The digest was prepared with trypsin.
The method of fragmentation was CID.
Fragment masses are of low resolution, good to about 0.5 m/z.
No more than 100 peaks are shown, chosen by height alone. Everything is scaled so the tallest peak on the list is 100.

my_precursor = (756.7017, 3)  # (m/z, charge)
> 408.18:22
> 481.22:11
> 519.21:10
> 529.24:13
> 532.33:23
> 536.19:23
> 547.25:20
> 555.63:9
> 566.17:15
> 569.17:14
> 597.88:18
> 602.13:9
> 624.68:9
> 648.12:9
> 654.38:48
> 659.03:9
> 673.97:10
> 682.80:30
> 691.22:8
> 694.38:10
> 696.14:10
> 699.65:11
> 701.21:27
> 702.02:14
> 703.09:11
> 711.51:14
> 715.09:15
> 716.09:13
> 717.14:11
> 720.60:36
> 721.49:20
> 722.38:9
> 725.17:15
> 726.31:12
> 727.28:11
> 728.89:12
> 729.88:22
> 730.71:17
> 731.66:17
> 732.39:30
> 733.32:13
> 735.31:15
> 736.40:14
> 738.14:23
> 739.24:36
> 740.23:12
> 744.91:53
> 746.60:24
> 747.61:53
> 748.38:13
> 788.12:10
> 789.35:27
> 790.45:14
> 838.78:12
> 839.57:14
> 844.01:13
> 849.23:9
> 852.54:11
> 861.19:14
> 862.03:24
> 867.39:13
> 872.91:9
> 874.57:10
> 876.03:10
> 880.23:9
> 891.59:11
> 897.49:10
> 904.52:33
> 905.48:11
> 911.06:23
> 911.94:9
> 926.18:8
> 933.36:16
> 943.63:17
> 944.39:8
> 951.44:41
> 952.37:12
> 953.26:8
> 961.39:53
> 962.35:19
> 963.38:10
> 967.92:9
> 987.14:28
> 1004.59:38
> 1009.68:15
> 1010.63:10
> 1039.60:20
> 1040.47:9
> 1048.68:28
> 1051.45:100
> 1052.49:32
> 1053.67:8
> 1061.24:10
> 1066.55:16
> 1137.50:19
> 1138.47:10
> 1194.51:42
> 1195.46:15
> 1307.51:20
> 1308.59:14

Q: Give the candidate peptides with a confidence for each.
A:
  TAFGAVFDAADAGLGDGPVQFNK (confidence 0.99)

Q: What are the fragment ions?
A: 408.18 = y3, 529.24 = b6-H2O, 536.19 = y4, 547.25 = b6, 566.17 = y11^2+, 597.88 = b13^2+, 654.38 = b14^2+, 682.80 = b15^2+, 694.38 = b7, 732.39 = y6, 733.32 = y6 13C, 788.12 = y16^2+, 789.35 = y7, 790.45 = y7 13C, 904.52 = y8, 905.48 = y8 13C, 911.06 = y18^2+, 951.44 = b10, 952.37 = b10 13C, 961.39 = y9, 962.35 = y9 13C, 1004.59 = b21^2+, 1048.68 = y21^2+, 1066.55 = b11, 1137.50 = b12, 1138.47 = b12 13C, 1194.51 = b13, 1195.46 = b13 13C, 1307.51 = b14, 1308.59 = b14 13C

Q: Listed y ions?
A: y3, y4, y6, y7, y8, y9, y11, y16, y18 and y21.